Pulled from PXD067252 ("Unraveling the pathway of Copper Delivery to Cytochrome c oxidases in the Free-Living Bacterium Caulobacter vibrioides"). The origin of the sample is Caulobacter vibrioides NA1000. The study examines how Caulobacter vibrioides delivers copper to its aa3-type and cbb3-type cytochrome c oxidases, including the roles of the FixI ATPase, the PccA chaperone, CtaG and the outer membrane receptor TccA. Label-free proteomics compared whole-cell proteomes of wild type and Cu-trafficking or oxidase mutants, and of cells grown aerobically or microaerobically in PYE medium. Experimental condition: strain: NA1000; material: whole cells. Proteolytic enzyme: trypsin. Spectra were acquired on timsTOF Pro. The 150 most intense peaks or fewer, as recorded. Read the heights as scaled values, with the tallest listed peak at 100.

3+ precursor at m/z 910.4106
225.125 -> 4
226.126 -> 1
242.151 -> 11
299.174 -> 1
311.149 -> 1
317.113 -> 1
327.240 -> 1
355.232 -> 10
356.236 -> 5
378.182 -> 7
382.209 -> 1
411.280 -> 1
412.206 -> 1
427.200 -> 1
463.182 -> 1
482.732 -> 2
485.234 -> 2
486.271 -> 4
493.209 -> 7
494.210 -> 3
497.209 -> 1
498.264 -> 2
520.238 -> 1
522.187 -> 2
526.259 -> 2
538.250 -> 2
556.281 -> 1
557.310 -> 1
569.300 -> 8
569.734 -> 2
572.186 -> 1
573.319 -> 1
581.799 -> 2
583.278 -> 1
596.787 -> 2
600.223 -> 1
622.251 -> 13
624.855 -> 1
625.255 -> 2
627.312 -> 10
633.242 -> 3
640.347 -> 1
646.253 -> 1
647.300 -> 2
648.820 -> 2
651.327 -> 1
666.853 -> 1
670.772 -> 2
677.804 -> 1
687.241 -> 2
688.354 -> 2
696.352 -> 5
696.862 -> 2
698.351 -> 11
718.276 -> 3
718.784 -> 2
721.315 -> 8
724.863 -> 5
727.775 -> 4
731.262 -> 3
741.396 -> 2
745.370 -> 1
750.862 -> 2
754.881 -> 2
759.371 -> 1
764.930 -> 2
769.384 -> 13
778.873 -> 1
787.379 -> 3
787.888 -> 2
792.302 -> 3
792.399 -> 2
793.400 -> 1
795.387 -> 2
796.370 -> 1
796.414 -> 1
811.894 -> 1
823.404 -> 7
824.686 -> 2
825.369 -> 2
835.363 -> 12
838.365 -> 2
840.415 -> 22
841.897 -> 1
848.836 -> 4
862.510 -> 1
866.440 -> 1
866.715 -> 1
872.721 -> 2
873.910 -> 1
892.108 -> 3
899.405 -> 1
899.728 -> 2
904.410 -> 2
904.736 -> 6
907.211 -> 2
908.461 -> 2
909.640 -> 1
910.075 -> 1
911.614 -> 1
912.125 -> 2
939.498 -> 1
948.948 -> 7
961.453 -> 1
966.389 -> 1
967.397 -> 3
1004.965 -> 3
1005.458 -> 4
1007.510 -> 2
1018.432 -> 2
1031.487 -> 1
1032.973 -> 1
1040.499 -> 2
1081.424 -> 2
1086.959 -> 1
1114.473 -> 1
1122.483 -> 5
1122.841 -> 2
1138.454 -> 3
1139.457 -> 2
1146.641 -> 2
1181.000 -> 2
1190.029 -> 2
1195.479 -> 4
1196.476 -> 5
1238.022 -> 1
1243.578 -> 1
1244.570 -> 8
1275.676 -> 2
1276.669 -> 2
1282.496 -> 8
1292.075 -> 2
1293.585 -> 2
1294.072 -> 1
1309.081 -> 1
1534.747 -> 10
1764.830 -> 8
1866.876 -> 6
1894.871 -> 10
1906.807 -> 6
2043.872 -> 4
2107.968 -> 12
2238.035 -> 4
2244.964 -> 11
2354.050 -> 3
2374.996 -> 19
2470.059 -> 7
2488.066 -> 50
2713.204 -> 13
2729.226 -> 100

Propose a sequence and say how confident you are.
LQIMAEHPLLEDGSGGDMNVEDC[Carbamidomethyl]AK (very high)

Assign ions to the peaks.
378.182 [y3] | 493.209 [y4] | 622.251 [y5] | 721.315 [y6] | 835.363 [y7] | 966.389 [y8] | 1081.424 [y9] | 1138.454 [y10] | 569.734 [y10++] | 1195.479 [y11] | 1282.496 [y12] | 727.775 [y14++] | 792.302 [y15++] | 848.836 [y16++] | 1906.807 [y18] | 2043.872 [y19] | 1086.959 [y20++] | 1122.483 [y21++] | 2374.996 [y22] | 2488.066 [y23] | 872.721 [y24+++] | 242.151 [b2] | 355.232 [b3] | 486.271 [b4] | 557.310 [b5] | 823.404 [b7] | 412.206 [b7++] | 1146.641 [b10] | 1275.676 [b11] | 1534.747 [b14] | 1894.871 [b18] | 1004.965 [b19++] | 2107.968 [b20] | 1292.075 [b24++] | 633.242 [y12-NH3++] | 2470.059 [y23-H2O] | 225.125 [b2-NH3] | 759.371 [b14-NH3++] | 787.379 [b15-H2O++] | 873.910 [b17-NH3++] | 327.240 [a3] | 1866.876 [a18] | 904.410 [p-H2O+++] | 904.736 [p-NH3+++] | 2729.226 [p] | 226.126 [b2-NH3 isotope] | 356.236 [b3 isotope] | 494.210 [y4 isotope] | 1005.458 [b19++ isotope] | 1139.457 [y10 isotope] | 1196.476 [y11 isotope] | 1276.669 [b11 isotope]